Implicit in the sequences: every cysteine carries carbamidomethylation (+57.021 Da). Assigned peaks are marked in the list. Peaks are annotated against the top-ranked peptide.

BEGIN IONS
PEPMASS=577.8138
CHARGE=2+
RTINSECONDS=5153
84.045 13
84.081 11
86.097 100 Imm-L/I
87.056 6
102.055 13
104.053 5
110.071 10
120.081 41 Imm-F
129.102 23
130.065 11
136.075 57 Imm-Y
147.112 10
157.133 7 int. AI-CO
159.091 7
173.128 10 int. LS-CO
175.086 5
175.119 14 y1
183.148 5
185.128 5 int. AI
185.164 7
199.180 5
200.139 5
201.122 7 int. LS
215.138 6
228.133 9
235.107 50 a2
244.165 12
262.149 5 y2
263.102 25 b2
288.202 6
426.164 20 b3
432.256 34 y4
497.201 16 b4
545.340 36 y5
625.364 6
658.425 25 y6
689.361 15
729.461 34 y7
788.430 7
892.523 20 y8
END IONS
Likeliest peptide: DFYAILGLSR, 0.99
Calculated monoisotopic mass: 1153.6132 Da; Precursor mass error: -0.1 ppm; Cleavages seen: 7 of 9; Protein match: J domain-containing protein (A0A7M7IMV5); Location: 26-35; Neutral mass: 1153.613 Da

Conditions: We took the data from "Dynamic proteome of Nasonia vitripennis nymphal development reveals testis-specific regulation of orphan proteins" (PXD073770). In terms of species, the sample is from Nasonia vitripennis. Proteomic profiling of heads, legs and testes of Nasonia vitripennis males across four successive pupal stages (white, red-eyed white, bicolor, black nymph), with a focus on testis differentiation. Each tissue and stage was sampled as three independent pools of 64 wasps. The peptides come from proteins digested with trypsin. Spectrometer: Q Exactive HF.